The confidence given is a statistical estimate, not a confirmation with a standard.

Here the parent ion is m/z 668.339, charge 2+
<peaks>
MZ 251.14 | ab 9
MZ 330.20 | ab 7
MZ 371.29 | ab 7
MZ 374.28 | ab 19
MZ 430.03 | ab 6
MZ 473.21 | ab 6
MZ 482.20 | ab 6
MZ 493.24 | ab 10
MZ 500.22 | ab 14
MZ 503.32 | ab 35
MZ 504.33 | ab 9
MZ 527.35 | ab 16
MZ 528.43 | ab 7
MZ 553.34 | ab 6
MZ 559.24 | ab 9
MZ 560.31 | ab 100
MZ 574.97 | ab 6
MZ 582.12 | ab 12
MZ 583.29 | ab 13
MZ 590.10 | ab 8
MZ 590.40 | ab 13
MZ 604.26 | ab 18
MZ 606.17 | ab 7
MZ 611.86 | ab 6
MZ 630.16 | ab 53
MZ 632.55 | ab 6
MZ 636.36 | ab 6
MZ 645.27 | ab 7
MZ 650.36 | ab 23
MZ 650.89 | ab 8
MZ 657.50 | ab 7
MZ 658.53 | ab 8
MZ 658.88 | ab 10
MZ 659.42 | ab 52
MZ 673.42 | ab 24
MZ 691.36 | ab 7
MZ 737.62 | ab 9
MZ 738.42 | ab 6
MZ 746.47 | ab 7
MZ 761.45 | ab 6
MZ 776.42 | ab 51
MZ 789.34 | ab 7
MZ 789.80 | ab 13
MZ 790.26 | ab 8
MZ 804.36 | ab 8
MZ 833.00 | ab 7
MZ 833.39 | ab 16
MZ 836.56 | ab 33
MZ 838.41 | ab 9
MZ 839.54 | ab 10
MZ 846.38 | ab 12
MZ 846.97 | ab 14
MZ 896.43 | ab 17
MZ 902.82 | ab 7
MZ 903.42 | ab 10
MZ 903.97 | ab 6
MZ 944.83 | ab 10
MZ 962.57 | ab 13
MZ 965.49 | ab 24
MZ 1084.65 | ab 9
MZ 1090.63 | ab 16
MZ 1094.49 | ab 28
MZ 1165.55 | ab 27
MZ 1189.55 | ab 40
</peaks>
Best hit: AVAEEYLGEQVK, probability 0.99
Modified residues: none
Theoretical neutral mass: 1334.6718 Da
Bond coverage: 10 of 11
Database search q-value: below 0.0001
Source protein: Uncharacterized protein (AB1Y20_001834, A0AB34K8Y4)
Taxon: Prymnesium parvum
Observed mass: 1334.663 Da
Order not fixed by the main ion series: A1-V2
Labelled peaks: y5 560.31; precursor-H2O^2+ 659.42; b7 776.42; b11 1189.55; y4 503.32; y7 836.56; y9 1094.49; y10 1165.55; y8 965.49; y6 673.42; y3 374.28; b10 1090.63; b8 833.39; b5 500.22; b9 962.57; y10^2+ 583.29; y4 13C 504.33; b6-H2O 645.27; b4 371.29; b5-H2O 482.20

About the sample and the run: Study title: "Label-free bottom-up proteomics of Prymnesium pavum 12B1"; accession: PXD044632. The biological source of the sample is Prymnesium parvum. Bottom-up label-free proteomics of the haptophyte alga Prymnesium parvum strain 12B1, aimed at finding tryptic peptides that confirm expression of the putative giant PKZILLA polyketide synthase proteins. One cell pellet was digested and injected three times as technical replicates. Recorded for this sample: strain: 12B1; material: lyophilized cell pellet; extract: tryptic peptides (urea/SDS lysate). Proteolysis: trypsin. Fragment spectra were generated by CID and measured on Orbitrap Fusion. MS2 resolution: low (0.5 m/z tolerance).